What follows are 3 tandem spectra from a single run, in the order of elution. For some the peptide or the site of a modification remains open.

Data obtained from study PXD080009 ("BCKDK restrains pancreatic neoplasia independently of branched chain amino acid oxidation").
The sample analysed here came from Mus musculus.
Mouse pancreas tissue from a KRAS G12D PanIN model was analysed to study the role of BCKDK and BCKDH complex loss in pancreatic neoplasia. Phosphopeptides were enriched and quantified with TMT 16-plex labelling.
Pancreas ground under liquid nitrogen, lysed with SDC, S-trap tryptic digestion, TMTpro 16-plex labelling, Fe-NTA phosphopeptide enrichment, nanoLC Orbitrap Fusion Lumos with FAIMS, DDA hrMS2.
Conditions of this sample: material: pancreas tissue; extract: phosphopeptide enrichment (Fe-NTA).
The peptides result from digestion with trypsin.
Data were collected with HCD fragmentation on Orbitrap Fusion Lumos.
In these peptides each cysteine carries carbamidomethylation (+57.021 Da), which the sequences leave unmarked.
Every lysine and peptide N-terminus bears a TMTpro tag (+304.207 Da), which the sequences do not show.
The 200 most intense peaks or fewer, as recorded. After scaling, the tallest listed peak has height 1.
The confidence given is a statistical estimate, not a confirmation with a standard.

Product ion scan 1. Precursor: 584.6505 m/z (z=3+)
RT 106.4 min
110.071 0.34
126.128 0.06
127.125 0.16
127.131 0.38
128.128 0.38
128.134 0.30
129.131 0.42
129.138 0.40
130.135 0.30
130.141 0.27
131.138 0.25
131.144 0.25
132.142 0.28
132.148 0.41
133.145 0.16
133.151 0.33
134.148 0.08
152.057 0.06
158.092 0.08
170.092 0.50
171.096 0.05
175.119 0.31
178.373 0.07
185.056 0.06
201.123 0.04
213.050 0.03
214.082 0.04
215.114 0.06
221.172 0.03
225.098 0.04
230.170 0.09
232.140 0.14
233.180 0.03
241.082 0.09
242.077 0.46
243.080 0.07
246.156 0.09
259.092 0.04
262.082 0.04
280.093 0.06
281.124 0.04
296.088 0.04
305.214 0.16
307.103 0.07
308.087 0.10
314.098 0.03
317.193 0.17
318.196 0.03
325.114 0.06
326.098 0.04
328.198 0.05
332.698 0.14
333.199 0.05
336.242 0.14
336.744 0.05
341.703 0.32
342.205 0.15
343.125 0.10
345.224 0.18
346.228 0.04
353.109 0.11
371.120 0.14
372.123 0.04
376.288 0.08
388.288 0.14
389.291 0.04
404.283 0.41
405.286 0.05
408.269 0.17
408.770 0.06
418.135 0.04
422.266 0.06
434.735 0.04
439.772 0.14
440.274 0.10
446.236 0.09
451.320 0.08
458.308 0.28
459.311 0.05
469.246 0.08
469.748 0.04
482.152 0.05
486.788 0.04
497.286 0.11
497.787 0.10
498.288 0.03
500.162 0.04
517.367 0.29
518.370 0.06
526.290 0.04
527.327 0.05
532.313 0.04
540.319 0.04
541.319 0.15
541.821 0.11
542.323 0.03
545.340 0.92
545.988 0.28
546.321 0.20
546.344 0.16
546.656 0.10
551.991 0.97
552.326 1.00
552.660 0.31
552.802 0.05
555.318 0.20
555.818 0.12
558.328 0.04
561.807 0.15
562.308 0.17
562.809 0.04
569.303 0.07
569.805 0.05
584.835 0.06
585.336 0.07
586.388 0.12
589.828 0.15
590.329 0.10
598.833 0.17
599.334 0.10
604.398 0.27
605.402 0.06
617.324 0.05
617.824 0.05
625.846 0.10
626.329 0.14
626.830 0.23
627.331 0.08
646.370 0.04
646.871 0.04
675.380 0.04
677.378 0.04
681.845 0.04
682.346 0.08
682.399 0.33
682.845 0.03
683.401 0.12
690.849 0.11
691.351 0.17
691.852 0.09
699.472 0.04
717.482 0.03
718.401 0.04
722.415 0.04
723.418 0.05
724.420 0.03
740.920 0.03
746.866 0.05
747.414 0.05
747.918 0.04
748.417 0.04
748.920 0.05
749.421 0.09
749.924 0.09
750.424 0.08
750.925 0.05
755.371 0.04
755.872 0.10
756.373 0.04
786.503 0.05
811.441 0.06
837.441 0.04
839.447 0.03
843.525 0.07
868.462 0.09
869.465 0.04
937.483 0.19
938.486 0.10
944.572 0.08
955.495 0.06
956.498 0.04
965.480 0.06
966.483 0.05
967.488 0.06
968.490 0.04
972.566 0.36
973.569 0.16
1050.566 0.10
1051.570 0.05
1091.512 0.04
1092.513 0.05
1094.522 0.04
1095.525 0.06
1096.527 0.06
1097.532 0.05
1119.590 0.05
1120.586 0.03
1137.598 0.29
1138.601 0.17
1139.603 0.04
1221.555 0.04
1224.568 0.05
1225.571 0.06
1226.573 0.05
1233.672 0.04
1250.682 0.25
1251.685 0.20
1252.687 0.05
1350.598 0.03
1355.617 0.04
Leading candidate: VISLS[Phospho]GEHSIIGR (very strong, 98%)
Calculated monoisotopic mass: 1750.9303 Da
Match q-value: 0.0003
Identified fragments: 552.326 is prec-H3PO4^3 M+1 | 551.991 is prec-H3PO4^3 | 545.340 is y5 | 129.131 is tag reporter | 404.283 is b1 | 132.148 is tag reporter | 129.138 is tag reporter | 128.128 is tag reporter | 127.131 is tag reporter | 972.566 is b7-H3PO4 | 110.071 is Imm-H | 682.399 is y6 | 133.151 is tag reporter | 341.703 is y6^2 | 175.119 is y1 | 552.660 is prec-H3PO4^3 M+2 | 128.134 is tag reporter | 130.135 is tag reporter | 1137.598 is y11-H3PO4 | 517.367 is b2 | 458.308 is y4 | 132.142 is tag reporter | 130.141 is tag reporter | 604.398 is b3 | 131.138 is tag reporter | 1250.682 is y12-H3PO4 | 131.144 is tag reporter | 555.318 is b8-H3PO4^2 | 1251.685 is y12-H3PO4 M+1 | 937.483 is y9-H3PO4 | 345.224 is y3 | 598.833 is b9-H3PO4^2 | 1138.601 is y11-H3PO4 M+1 | 127.125 is tag reporter | 546.344 is y5 M+1 | 305.214 is tag ion | 133.145 is tag reporter | 973.569 is b7-H3PO4 M+1 | 342.205 is y6^2 M+1 | 332.698 is y6-H2O^2 | 232.140 is y2 | 586.388 is b3-H2O | 555.818 is b8-H3PO4^2 M+1 | 683.401 is y6 M+1 | 625.846 is y12-H3PO4^2 | 938.486 is y9-H3PO4 M+1 | 599.334 is b9-H3PO4^2 M+1 | 1050.566 is y10-H3PO4 | 868.462 is y8 | 376.288 is a1 | 134.148 is tag reporter | 158.092 is y1-NH3 | 469.246 is y9-H3PO4^2 | 843.525 is b6-H3PO4 | 569.303 is y11-H3PO4^2 | 605.402 is b3 M+1 | 126.128 is tag reporter | 215.114 is y2-NH3 | 811.441 is y7 | 518.370 is b2 M+1 | 328.198 is y3-NH3 | 786.503 is b5-H3PO4 | 405.286 is b1 M+1 | 333.199 is y6-H2O^2 M+1 | 1252.687 is y12-H3PO4 M+2 | 1051.570 is y10-H3PO4 M+1 | 459.311 is y4 M+1 | 569.805 is y11-H3PO4^2 M+1 | 527.327 is y5-H2O | 699.472 is b4-H2O | 869.465 is y8 M+1 | 201.123 is IS internal | 434.735 is y8^2 | 225.098 is HS internal | 469.748 is y9-H3PO4^2 M+1 | 346.228 is y3 M+1 | 1139.603 is y11-H3PO4 M+2 | 717.482 is b4

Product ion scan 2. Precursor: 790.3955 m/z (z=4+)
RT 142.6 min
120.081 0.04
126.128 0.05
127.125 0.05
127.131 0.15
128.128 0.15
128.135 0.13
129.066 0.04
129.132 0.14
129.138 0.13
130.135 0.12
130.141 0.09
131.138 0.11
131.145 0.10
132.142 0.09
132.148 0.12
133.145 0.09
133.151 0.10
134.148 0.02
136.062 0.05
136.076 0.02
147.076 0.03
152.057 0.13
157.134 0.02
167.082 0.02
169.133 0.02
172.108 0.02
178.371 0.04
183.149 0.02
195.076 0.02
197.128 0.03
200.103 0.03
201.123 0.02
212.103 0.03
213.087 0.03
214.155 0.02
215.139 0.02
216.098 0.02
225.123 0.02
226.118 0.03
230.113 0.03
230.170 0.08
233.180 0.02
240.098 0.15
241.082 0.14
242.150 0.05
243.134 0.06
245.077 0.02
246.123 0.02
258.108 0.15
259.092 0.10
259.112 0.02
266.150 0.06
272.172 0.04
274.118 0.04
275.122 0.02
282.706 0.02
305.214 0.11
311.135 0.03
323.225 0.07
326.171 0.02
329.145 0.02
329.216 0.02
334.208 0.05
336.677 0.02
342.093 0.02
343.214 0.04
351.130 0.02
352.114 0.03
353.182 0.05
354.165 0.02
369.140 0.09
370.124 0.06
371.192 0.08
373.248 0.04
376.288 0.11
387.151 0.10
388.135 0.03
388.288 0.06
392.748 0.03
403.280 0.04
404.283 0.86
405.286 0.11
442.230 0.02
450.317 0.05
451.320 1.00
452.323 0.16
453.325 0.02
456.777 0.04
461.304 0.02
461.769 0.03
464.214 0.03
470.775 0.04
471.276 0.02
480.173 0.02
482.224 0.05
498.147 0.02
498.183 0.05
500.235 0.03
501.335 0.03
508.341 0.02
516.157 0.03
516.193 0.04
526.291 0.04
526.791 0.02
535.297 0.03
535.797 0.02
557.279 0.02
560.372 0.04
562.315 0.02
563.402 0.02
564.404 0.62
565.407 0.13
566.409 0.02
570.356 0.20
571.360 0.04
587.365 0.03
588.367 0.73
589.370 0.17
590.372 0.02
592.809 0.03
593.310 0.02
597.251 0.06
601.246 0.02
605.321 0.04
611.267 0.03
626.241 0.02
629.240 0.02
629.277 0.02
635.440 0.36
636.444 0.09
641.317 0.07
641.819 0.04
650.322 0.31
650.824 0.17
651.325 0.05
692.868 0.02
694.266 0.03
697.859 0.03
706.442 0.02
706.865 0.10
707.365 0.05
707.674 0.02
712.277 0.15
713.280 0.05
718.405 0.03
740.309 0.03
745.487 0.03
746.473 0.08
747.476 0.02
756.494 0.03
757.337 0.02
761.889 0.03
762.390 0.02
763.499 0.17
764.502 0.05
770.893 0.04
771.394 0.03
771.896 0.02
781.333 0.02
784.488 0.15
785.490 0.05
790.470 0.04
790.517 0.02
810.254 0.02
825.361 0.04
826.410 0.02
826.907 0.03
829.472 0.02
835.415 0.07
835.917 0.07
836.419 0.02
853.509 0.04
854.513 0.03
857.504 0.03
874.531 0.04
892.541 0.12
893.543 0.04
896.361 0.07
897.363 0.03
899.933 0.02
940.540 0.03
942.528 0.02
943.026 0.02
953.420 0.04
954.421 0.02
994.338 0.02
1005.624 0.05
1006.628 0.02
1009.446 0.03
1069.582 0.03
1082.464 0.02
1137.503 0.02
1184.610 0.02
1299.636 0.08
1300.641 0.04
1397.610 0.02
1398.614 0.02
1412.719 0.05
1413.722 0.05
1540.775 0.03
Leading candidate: VPSPVS[Phospho]SEDDLQEEEQLEQAIK (weak, 60%) / VPSPVSS[Phospho]EDDLQEEEQLEQAIK (weak, 40%)
The fragments leave the site open.
Identified fragments for the first candidate: 451.320 is y1 | 404.283 is b1 | 588.367 is b3 | 564.404 is y2 | 635.440 is y3 | 570.356 is b3-H2O | 763.499 is y4 | 589.370 is b3 M+1 | 452.323 is y1 M+1 | 258.108 is QE internal | 784.488 is b5 | 240.098 is QE-H2O internal | 127.131 is tag reporter | 128.128 is tag reporter | 241.082 is EE-H2O internal | 129.132 is tag reporter | 129.138 is tag reporter | 128.135 is tag reporter | 565.407 is y2 M+1 | 892.541 is y5 | 132.148 is tag reporter | 130.135 is tag reporter | 376.288 is a1 | 131.138 is tag reporter | 405.286 is b1 M+1 | 305.214 is tag ion | 133.151 is tag reporter | 387.151 is QEE internal | 131.145 is tag reporter | 259.092 is EE internal | 133.145 is tag reporter | 132.142 is tag reporter | 369.140 is QEE-H2O internal | 130.141 is tag reporter | 636.444 is y3 M+1 | 371.192 is LQE internal | 746.473 is y4-NH3 | 1299.636 is b10-H3PO4 | 243.134 is LE internal | 370.124 is EEE-H2O internal | 127.125 is tag reporter | 1412.719 is b11-H3PO4 | 126.128 is tag reporter | 353.182 is LQE-H2O internal | 242.150 is LQ internal | 1005.624 is y6 | 764.502 is y4 M+1 | 785.490 is b5 M+1 | 1413.722 is b11-H3PO4 M+1 | 1300.641 is b10-H3PO4 M+1 | 853.509 is b6-H3PO4 | 516.193 is QEEE internal | 893.543 is y5 M+1 | 560.372 is a3 | 571.360 is b3-H2O M+1 | 874.531 is y5-H2O | 197.128 is PV internal | 311.135 is EQA-H2O internal | 1069.582 is b8-H3PO4 | 745.487 is y4-H2O | 388.135 is EEE internal | 940.540 is b7-H3PO4 | 500.235 is LQEE internal | 756.494 is a5 | 230.113 is QE-CO internal | 501.335 is b2 | 1540.775 is b12-H3PO4 | 200.103 is QA internal | 854.513 is b6-H3PO4 M+1 | 134.148 is tag reporter | 169.133 is PV-CO internal | 215.139 is LE-CO internal | 566.409 is y2 M+2 | 747.476 is y4-NH3 M+1 | 225.123 is LE-H2O internal | 1397.610 is b10 | 329.145 is EQA internal | 1006.628 is y6 M+1 | 590.372 is b3 M+2 | 245.077 is ED internal | 1184.610 is b9-H3PO4 | 214.155 is LQ-CO internal | 282.706 is y2^2 | 442.230 is LEQA internal | 1398.614 is b10 M+1 | 259.112 is QE internal M+1 | 172.108 is QA-CO internal | 453.325 is y1 M+2

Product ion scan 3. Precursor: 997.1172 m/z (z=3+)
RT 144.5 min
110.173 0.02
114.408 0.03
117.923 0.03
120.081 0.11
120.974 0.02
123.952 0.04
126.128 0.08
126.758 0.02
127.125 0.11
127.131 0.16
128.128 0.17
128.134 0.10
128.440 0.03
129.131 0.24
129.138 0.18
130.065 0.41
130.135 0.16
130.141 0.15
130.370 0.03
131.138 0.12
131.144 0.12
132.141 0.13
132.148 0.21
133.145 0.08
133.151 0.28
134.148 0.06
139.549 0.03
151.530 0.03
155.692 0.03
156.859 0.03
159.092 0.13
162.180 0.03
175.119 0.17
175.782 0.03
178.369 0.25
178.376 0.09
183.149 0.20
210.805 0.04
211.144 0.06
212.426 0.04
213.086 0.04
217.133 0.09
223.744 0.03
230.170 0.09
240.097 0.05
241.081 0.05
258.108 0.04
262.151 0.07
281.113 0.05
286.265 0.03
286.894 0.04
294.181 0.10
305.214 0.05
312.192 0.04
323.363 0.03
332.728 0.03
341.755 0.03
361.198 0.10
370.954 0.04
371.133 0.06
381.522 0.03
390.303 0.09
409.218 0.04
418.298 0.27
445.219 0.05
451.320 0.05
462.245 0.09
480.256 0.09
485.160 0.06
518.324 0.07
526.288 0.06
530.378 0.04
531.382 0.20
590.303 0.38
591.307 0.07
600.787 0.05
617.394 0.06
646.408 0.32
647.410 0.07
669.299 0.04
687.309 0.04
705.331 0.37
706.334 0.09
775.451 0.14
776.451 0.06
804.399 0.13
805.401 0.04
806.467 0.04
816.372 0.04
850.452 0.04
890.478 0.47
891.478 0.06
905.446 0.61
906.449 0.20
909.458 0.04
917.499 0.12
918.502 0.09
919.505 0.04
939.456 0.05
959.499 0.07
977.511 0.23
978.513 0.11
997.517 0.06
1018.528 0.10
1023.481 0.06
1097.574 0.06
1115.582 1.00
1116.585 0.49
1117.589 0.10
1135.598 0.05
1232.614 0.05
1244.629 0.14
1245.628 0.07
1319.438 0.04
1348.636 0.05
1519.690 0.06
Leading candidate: ILDEDSWS[Phospho]DGDQEPITVDQTWR (strong, 95%)
Calculated monoisotopic mass: 2988.3351 Da
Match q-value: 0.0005
Identified fragments: 1115.582 is y9 | 905.446 is y7 | 1116.585 is y9 M+1 | 890.478 is b5 | 590.303 is y4 | 705.331 is y5 | 646.408 is b3 | 133.151 is tag reporter | 418.298 is b1 | 129.131 is tag reporter | 977.511 is b6 | 132.148 is tag reporter | 906.449 is y7 M+1 | 531.382 is b2 | 183.149 is PI-CO internal | 129.138 is tag reporter | 128.128 is tag reporter | 175.119 is y1 | 127.131 is tag reporter | 130.135 is tag reporter | 130.141 is tag reporter | 775.451 is b4 | 1244.629 is y10 | 159.092 is Imm-W | 132.141 is tag reporter | 804.399 is y6 | 131.138 is tag reporter | 131.144 is tag reporter | 127.125 is tag reporter | 978.513 is b6 M+1 | 1018.528 is y8 | 294.181 is PIT-H2O internal | 128.134 is tag reporter | 1117.589 is y9 M+2 | 361.198 is y2 | 706.334 is y5 M+1 | 462.245 is y3 | 390.303 is a1 | 126.128 is tag reporter | 133.145 is tag reporter | 591.307 is y4 M+1 | 647.410 is b3 M+1 | 1245.628 is y10 M+1 | 959.499 is b6-H2O | 891.478 is b5 M+1 | 211.144 is PI internal | 1097.574 is y9-H2O | 526.288 is PITVD internal | 1519.690 is b11-H3PO4 | 776.451 is b4 M+1 | 134.148 is tag reporter | 1232.614 is b8-H3PO4 | 445.219 is y3-NH3 | 305.214 is tag ion | 240.097 is QE-H2O internal | 312.192 is PIT internal | 805.401 is y6 M+1 | 258.108 is QE internal